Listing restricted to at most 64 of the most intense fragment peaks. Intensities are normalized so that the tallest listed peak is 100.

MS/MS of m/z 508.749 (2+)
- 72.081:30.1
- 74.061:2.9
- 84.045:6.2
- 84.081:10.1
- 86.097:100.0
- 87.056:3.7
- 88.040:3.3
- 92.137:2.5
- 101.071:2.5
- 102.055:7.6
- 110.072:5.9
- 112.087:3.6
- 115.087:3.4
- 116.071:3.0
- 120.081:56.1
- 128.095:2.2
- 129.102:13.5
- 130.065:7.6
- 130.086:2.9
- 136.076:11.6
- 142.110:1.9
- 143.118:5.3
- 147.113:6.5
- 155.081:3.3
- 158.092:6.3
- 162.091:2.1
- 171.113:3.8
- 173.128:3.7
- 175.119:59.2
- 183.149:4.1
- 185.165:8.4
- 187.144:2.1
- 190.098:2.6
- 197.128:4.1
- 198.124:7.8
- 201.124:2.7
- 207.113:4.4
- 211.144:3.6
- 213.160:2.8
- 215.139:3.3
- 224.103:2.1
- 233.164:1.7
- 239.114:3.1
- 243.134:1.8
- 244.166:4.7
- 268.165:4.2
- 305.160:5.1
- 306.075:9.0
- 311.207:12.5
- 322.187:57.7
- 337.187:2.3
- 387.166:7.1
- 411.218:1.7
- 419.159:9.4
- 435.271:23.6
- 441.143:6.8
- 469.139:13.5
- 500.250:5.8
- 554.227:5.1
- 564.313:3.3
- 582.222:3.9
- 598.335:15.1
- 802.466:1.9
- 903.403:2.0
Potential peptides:
* LPGC(+47.98)YLFR (prob. 90%)
PTMs: trioxidation on C4 | Monoisotopic mass: 1015.4797 Da | Share of listed intensity explained: 64% | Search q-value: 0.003 | Protein: Phosphoenolpyruvate carboxykinase [GTP] (pckG, L7VR03) | Residues: 59-66 | Organism: Thermoclostridium stercorarium
Fragment assignments:
ion	m/z
imm. L/I	86.097
y1	175.119
y2	322.187
imm. F	120.081
y3	435.271
y4	598.335
internal PGC(+47.98)Y	469.139
imm. Y	136.076
b4	419.159
internal PGC(+47.98)	306.075
y1-NH3	158.092
a5	554.227
y2-NH3	305.160
b3	268.165
a2	183.149
b5	582.222
imm. R-NH3	112.087
b2	211.144
internal PG	155.081
y7	903.403

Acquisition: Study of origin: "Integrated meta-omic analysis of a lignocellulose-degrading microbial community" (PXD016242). Peptides were generated by digestion with trypsin. The instrument was Q Exactive, and the fragmentation method was HCD.